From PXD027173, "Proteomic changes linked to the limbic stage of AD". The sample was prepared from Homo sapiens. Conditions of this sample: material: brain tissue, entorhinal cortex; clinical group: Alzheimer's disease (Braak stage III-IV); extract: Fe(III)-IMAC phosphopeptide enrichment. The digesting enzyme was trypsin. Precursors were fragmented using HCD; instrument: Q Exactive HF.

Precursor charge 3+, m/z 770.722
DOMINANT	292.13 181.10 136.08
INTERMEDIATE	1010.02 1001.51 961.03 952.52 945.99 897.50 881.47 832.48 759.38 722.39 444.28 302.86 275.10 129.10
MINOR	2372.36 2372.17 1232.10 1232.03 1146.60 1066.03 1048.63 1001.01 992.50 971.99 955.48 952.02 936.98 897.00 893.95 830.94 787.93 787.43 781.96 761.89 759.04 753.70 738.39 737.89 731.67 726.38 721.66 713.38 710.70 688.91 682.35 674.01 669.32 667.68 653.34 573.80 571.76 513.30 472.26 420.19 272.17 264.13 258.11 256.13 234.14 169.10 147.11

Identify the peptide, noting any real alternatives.
YQQETSVSQLPGRPKS[Phospho]PLSK, probability 0.99

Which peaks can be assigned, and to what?
129.10 y_1-18 | 136.08 Imm-Y | 147.11 y_1 | 234.14 y_2 | 258.11 internal-QE | 264.13 a_2 | 275.10 b_2-17 | 292.13 b_2 | 420.19 b_3 | 444.28 y_4 | 513.30 y_5-98 | 573.80 y_10^2 | 688.91 y_13-98^2 | 737.89 y_13^2 | 738.39 y_13^2 iso1 | 781.96 y_15-98^2 | 787.43 y_14^2 | 787.93 y_14^2 iso1 | 830.94 y_15^2 | 832.48 y_16-98^2 | 881.47 y_16^2 | 897.00 y_17-98^2 | 897.50 y_17-98^2 iso1 | 936.98 y_17-18^2 | 945.99 y_17^2 | 961.03 y_18-98^2 | 1001.01 y_18-18^2 | 1001.51 y_18-17^2 | 1010.02 y_18^2 | 1048.63 y_10-98 | 1146.60 y_10

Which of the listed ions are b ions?
b2 and b3.

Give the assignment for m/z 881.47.
m/z 881.47, ion y_16^2, the last 16 residues (TSVSQLPGRPKSPLSK), charge 2+.

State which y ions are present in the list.
y1, y2, y4, y10, y13, y14, y15, y16, y17 and y18.

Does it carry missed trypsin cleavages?
Cleavage did not occur after K15; the total is 1.